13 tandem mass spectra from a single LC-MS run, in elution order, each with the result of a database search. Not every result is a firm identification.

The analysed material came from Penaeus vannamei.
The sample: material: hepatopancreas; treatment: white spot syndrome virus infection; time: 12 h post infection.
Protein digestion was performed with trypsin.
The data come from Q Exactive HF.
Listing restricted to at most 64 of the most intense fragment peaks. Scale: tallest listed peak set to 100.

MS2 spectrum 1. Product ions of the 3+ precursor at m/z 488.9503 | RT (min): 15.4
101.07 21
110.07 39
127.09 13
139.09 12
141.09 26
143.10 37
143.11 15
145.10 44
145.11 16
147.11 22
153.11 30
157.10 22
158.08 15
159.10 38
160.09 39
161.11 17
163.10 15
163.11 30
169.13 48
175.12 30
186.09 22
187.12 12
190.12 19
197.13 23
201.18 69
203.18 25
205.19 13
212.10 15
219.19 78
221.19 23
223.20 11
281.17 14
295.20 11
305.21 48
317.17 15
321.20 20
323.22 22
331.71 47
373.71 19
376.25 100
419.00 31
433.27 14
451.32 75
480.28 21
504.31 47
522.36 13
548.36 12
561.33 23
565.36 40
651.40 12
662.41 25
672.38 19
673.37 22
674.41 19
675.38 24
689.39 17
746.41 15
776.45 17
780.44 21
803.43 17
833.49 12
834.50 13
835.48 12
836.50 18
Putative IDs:
1. [iTRAQ8plex]-AQGQGGPNK[iTRAQ8plex]	0.99
Molecular formula: C48[13C]14H105N19[15N]2O19
Monoisotopic mass: 1463.8306 Da
Explained intensity: 30%
Backbone bonds with an ion: 8 of 8
Source protein: T-complex protein 1 subunit delta (C7M84_016261, A0A423SNI6)
Organism: Penaeus vannamei
Stretches of unproven order: none
Interpreted peaks: 101.07 (imm. Q); 212.10 (int GGP); 305.21 (intact tag); 331.71 (y3++); 376.25 (b1); 451.32 (y1); 504.31 (b2); 561.33 (b3); 565.36 (y2); 662.41 (y3); 689.39 (b4); 746.41 (b5); 776.45 (y5); 803.43 (b6)

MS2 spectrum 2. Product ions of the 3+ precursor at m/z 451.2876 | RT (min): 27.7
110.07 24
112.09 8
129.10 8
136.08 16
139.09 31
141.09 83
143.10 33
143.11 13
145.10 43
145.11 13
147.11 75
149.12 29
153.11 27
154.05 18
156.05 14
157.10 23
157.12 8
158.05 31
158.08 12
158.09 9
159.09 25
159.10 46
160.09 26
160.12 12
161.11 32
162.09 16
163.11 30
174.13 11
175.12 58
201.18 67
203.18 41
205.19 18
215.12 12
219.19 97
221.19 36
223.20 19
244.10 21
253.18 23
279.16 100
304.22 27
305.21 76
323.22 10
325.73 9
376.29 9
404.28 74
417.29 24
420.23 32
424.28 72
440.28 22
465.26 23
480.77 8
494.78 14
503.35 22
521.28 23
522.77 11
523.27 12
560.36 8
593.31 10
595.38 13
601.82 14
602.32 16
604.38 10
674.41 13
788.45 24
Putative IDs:
1. [iTRAQ8plex]-VVGNNLK[iTRAQ8plex]	0.90
Molecular formula: C46[13C]14H106N16[15N]2O16
Monoisotopic mass: 1350.8445 Da
Explained intensity: 8%
Backbone bonds with an ion: 5 of 6
Stretches of unproven order: L6-K7
Interpreted peaks: 376.29 (a1); 404.28 (b1); 503.35 (b2); 560.36 (b3); 674.41 (b4); 788.45 (b5)

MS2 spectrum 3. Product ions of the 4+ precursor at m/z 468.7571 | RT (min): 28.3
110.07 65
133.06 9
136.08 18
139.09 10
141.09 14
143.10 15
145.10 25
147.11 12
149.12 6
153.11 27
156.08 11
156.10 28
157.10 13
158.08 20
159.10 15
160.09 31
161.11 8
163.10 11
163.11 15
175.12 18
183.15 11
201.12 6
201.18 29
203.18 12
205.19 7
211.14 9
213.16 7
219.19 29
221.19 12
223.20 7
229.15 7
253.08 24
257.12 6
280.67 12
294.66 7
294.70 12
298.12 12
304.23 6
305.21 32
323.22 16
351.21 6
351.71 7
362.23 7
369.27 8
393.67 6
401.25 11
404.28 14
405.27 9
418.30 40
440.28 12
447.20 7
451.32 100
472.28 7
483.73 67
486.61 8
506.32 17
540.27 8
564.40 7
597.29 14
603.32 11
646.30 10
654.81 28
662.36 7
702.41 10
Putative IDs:
1. [iTRAQ8plex]-RC[Carbamidomethyl]ETDLNDLK[iTRAQ8plex]	0.98
Molecular formula: C64[13C]14H134N22[15N]2O26S
Monoisotopic mass: 1871.0032 Da
Explained intensity: 22%
Backbone bonds with an ion: 5 of 9
Source protein: Putative myosin heavy chain, non-muscle-like (C7M84_023302, A0A3R7MQU7)
Organism: Penaeus vannamei
Stretches of unproven order: R1-D5
Interpreted peaks: 451.32 (y1); 483.73 (b5++); 540.27 (b6++); 564.40 (y2); 597.29 (b7++); 646.30 (b8-NH3++); 654.81 (b8++)

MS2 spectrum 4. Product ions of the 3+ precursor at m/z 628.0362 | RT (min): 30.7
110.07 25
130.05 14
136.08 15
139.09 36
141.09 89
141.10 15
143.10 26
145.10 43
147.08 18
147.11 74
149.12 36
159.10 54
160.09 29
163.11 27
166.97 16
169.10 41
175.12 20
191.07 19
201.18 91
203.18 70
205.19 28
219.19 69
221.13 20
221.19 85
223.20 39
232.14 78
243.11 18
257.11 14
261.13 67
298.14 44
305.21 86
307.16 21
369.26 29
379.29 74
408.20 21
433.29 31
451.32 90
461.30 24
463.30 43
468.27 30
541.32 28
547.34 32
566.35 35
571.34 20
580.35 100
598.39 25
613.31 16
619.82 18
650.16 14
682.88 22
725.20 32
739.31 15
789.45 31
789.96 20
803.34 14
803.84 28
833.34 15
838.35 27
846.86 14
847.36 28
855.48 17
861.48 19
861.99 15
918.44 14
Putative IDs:
1. [iTRAQ8plex]-K[iTRAQ8plex]QVEISELDGR	0.90
Molecular formula: C67[13C]14H140N22[15N]2O26
Monoisotopic mass: 1881.0781 Da
Explained intensity: 9%
Backbone bonds with an ion: 6 of 10
Source protein: Lamin Dm0 (C7M84_010973, A0A3R7Q7T6)
Organism: Penaeus vannamei
Stretches of unproven order: I5-D9
Interpreted peaks: 175.12 (y1); 232.14 (y2); 369.26 (b1++); 433.29 (b2++); 547.34 (b4++); 918.44 (y8)

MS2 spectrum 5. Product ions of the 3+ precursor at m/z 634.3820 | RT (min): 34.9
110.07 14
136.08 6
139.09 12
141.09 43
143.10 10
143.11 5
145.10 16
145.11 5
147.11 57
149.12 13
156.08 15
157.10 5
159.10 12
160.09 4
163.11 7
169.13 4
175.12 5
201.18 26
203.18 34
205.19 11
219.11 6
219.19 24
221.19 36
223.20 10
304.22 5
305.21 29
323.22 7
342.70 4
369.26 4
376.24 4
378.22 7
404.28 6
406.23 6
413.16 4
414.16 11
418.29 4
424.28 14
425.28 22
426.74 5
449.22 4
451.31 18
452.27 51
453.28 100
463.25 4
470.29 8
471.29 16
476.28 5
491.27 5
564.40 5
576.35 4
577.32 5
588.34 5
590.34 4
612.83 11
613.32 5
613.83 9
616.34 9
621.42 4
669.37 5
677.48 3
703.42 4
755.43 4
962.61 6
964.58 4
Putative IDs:
1. [iTRAQ8plex]-LHEAPVVTEGLK[iTRAQ8plex]	0.90
Molecular formula: C72[13C]14H145N21[15N]2O24
Monoisotopic mass: 1900.1243 Da
Explained intensity: 9%
Backbone bonds with an ion: 8 of 11
Stretches of unproven order: H2-E3, V7-E9
Interpreted peaks: 110.07 (imm. H); 342.70 (b3++); 378.22 (b4++); 418.29 (b1); 426.74 (b5++); 451.31 (y1); 476.28 (b6++); 564.40 (y2); 621.42 (y3); 669.37 (b10++); 755.43 (b4)

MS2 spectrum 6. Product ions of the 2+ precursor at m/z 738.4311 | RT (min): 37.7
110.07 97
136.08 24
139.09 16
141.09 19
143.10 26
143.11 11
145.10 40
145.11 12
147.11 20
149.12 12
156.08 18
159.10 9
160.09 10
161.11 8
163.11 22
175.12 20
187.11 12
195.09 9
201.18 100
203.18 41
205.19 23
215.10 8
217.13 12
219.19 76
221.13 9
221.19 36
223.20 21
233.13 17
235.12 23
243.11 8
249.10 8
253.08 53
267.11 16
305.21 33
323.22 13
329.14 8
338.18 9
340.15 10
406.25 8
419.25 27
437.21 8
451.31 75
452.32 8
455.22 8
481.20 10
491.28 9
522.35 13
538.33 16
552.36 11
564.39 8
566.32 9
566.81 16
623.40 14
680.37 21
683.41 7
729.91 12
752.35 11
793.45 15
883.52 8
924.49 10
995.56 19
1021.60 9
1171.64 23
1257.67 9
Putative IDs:
1. [iTRAQ8plex]-NFNLMTK[iTRAQ8plex]	0.99
Molecular formula: C52[13C]14H110N16[15N]2O17S
Monoisotopic mass: 1474.8427 Da
Explained intensity: 16%
Backbone bonds with an ion: 6 of 6
Source protein: protein-glutamine gamma-glutamyltransferase (C7M84_009443, A0A423T6S9)
Organism: Penaeus vannamei
Stretches of unproven order: none
Interpreted peaks: 419.25 (b1); 451.31 (y1); 538.33 (a2); 552.36 (y2); 566.32 (b2); 680.37 (b3); 683.41 (y3); 729.91 (precursor-NH3++); 793.45 (b4); 924.49 (b5)

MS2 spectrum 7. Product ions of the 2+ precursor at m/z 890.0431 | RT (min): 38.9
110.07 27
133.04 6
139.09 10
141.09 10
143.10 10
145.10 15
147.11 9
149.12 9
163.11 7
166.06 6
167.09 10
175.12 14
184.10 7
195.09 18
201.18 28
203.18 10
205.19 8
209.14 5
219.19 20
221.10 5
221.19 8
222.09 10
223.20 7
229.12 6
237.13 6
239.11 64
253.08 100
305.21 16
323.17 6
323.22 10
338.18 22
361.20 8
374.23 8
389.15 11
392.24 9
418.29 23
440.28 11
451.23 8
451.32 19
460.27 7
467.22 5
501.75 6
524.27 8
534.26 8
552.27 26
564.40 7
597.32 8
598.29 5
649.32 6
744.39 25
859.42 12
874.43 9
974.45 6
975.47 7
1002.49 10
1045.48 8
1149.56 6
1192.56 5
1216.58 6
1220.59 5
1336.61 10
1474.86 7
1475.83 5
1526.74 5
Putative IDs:
1. [iTRAQ8plex]-ITGPNEVTVLK[iTRAQ8plex]	0.90
Molecular formula: C66[13C]14H139N19[15N]2O23
Monoisotopic mass: 1778.0763 Da
Explained intensity: 6%
Backbone bonds with an ion: 3 of 10
Source protein: Dihydrolipoyl dehydrogenase, mitochondrial (C7M84_017415, A0A423SKE5)
Organism: Penaeus vannamei
Stretches of unproven order: T2-V9
Interpreted peaks: 418.29 (b1); 451.32 (y1); 564.40 (y2)
Another precursor seems to contribute: [iTRAQ8plex]-THVEYSANQGSFADDFHVWR, 3+, precursor 890.76. Ions: 175.12 (y1); 361.20 (y2); 460.27 (y3); 597.32 (y4); 744.39 (y5); 859.42 (y6); 974.45 (y7); 1192.56 (y9); 1336.61 (y11)

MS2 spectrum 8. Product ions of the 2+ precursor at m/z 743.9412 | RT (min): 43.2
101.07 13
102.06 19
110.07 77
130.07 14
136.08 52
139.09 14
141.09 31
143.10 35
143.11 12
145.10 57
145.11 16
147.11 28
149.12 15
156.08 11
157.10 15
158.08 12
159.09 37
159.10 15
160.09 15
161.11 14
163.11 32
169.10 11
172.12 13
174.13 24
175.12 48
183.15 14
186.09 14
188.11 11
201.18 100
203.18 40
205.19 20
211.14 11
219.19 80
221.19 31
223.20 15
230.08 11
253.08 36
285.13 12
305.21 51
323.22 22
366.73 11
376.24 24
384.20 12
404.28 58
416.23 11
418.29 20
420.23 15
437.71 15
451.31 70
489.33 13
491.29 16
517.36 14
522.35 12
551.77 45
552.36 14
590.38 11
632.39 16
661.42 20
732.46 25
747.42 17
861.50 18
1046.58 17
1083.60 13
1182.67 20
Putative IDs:
1. [iTRAQ8plex]-VLDDFAAK[iTRAQ8plex]	0.90
Molecular formula: C54[13C]14H111N15[15N]2O19
Monoisotopic mass: 1485.8653 Da
Explained intensity: 16%
Backbone bonds with an ion: 6 of 7
Source protein: Synaptobrevin YKT6-like protein (C7M84_020004, A0A423UBE9)
Organism: Penaeus vannamei
Stretches of unproven order: F5-A6
Interpreted peaks: 305.21 (intact tag); 404.28 (b1); 451.31 (y1); 517.36 (b2); 522.35 (y2); 632.39 (b3); 747.42 (b4); 1083.60 (y7)

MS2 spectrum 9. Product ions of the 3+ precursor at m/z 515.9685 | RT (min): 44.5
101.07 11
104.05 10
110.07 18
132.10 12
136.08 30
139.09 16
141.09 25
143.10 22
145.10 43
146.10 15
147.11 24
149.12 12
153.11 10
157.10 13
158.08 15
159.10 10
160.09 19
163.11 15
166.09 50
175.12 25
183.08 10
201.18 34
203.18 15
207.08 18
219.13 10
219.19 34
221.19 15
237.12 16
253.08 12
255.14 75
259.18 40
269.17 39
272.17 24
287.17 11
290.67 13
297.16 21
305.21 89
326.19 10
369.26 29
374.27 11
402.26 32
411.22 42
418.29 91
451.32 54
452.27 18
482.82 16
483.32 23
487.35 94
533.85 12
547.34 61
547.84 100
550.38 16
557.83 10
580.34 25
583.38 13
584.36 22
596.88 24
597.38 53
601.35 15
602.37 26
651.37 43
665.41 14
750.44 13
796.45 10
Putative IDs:
1. [iTRAQ8plex]-FQAVMDVK[iTRAQ8plex]	0.90
Molecular formula: C56[13C]14H116N16[15N]2O18S
Monoisotopic mass: 1544.8846 Da
Explained intensity: 11%
Backbone bonds with an ion: 6 of 7
Stretches of unproven order: F1-Q2
Interpreted peaks: 101.07 (imm. Q); 104.05 (imm. M); 451.32 (y1); 550.38 (y2); 580.34 (b2); 651.37 (b3); 665.41 (y3); 750.44 (b4); 796.45 (y4)

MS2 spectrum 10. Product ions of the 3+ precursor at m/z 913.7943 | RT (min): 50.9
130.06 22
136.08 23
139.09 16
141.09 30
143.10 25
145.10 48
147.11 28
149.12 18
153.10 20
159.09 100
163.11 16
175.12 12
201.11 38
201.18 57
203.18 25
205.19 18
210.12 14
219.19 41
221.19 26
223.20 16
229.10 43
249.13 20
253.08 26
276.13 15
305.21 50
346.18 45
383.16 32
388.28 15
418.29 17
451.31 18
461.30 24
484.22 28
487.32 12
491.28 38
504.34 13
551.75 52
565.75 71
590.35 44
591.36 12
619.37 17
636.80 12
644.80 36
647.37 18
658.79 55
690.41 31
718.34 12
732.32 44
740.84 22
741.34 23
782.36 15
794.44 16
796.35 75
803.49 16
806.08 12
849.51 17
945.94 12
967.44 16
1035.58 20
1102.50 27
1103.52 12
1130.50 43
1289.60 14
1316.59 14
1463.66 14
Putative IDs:
1. [iTRAQ8plex]-RC[Carbamidomethyl]EC[Carbamidomethyl]GYWFQLADAK[iTRAQ8plex]PMV	0.99
Molecular formula: C108[13C]14H187N31[15N]2O32S3
Monoisotopic mass: 2738.3592 Da
Explained intensity: 36%
Backbone bonds with an ion: 9 of 16
Stretches of unproven order: R1-G5, A11-D12, A13-K14, M16-V17
Interpreted peaks: 136.08 (imm. Y); 159.09 (imm. W); 249.13 (y2); 346.18 (y3); 484.22 (b5++); 565.75 (b6++); 619.37 (int DAK[iTRAQ8plex]); 658.79 (b7++); 690.41 (int ADAK[iTRAQ8plex]); 732.32 (b8++); 796.35 (b9++); 849.51 (y5); 967.44 (b5); 1035.58 (y7); 1102.50 (a6); 1130.50 (b6)

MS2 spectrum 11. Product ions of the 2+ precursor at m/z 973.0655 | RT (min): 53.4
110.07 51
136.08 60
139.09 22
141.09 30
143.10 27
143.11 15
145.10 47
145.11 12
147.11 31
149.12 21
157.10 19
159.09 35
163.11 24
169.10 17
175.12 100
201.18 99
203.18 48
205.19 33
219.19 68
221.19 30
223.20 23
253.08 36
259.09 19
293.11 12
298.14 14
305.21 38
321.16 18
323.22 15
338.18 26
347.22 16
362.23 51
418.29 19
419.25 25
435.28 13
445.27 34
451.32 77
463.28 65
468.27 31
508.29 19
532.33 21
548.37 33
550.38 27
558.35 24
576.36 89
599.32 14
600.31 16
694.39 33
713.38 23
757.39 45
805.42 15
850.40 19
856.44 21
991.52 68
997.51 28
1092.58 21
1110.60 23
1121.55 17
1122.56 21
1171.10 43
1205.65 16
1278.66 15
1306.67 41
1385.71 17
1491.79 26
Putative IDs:
1. [iTRAQ8plex]-YGTIEEIWVVK[iTRAQ8plex]	0.80
Interpreted peaks: 136.08 (imm. Y); 159.09 (imm. W); 451.32 (y1); 468.27 (b1); 550.38 (y2); 997.51 (b6); 1092.58 (b7-H2O); 1110.60 (b7); 1278.66 (b8-H2O)

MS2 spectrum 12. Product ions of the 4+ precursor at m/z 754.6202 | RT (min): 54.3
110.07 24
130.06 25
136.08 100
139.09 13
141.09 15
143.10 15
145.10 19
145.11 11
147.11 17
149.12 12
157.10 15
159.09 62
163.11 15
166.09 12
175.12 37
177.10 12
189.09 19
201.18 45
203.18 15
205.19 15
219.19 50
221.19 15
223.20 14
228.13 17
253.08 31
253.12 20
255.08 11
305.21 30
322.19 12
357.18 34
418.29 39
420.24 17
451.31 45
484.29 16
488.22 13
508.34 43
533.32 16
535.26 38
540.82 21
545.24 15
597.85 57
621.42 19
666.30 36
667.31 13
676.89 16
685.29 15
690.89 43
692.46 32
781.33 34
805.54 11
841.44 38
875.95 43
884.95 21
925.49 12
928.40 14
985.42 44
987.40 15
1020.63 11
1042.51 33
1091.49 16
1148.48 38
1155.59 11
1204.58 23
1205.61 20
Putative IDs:
1. [iTRAQ8plex]-DDK[iTRAQ8plex]INWWDSVYGFDMSC[Carbamidomethyl]IR	0.99
Molecular formula: C121[13C]14H199N33[15N]2O39S2
Monoisotopic mass: 3014.4516 Da
Explained intensity: 42%
Backbone bonds with an ion: 13 of 18
Source protein: type I protein arginine methyltransferase (C7M84_000925, A0A423TV72)
Organism: Penaeus vannamei
Stretches of unproven order: K3-I4, W7-D8, M15-I18
Interpreted peaks: 136.08 (imm. Y); 159.09 (imm. W); 175.12 (y1); 228.13 (int IN); 420.24 (b1); 535.26 (b2); 540.82 (b4++); 597.85 (b5++); 666.30 (y5); 690.89 (b6++); 781.33 (y6); 841.44 (b8++); 875.95 (b9-H2O++); 884.95 (b9++); 925.49 (b10-H2O++); 928.40 (y7); 985.42 (y8); 1148.48 (y9)

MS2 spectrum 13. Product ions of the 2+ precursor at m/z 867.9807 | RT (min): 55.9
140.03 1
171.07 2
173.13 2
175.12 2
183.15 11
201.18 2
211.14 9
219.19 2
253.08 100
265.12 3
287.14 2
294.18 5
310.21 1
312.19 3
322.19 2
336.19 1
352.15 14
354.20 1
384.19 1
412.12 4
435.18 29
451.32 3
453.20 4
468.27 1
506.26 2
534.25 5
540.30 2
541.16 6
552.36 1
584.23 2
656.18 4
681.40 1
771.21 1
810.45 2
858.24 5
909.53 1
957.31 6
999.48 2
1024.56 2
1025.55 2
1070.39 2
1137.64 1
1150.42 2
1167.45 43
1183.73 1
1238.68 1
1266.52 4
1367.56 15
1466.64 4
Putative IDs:
1. [Acetyl]-MLPITIDVEETK[iTRAQ8plex]	0.90
Molecular formula: C70[13C]7H131N16[15N]O25S
Monoisotopic mass: 1733.9428 Da
Explained intensity: 4%
Backbone bonds with an ion: 8 of 11
Source protein: Putative zinc transporter 7 (C7M84_025264, A0A423TYR7)
Organism: Penaeus vannamei
Stretches of unproven order: M1-L2, I6-V8
Interpreted peaks: 287.14 (b2); 384.19 (b3); 451.32 (y1); 552.36 (y2); 681.40 (y3); 810.45 (y4); 1137.64 (y7); 1238.68 (y8)